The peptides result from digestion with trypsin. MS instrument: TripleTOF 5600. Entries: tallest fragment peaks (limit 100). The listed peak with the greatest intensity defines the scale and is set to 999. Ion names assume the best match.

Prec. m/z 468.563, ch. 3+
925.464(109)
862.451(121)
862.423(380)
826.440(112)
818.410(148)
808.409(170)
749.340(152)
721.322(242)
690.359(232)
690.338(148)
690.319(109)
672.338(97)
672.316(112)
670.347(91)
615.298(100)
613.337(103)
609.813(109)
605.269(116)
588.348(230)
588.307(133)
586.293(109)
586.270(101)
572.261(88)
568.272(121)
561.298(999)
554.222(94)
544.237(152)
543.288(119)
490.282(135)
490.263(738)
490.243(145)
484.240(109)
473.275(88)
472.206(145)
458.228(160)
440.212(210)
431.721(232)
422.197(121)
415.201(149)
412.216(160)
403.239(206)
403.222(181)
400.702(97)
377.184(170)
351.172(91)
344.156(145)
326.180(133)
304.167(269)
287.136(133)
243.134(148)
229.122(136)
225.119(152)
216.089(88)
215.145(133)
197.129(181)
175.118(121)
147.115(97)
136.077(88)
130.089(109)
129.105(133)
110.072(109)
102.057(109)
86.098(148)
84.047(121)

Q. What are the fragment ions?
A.
| m/z | ion |
|---|---|
| 86.098 | L/I immonium |
| 175.118 | y1+ |
| 225.119 | b2-H2O+ |
| 243.134 | b2+ |
| 287.136 | y2-NH3+ |
| 304.167 | y2+ |
| 344.156 | int TNQ |
| 400.702 | y7-H2O++ |
| 403.222 | y3+ |
| 440.212 | b4-H2O+ |
| 458.228 | b4+ |
| 490.263 | y4+ |
| 543.288 | y5-H2O+ |
| 561.298 | y5+ |
| 568.272 | b5-H2O+ |
| 586.293 | b5+ |
| 672.338 | y6-H2O+ |
| 690.338 | y6+ |
| 818.410 | y7+ |

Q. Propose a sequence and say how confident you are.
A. ELTNQQEASVER
Reliability: firm
Other possibilities: n/a

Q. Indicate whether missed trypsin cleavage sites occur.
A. Zero missed sites.

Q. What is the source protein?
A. Dynactin subunit 1 (DCTN1, Q14203), residues 533 to 544.

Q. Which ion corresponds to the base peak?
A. At m/z 561.298: y5+, corresponding to the last 5 residues (ASVER), charge 1+.

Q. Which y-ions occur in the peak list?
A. y1, y2, y3, y4, y5, y6 and y7.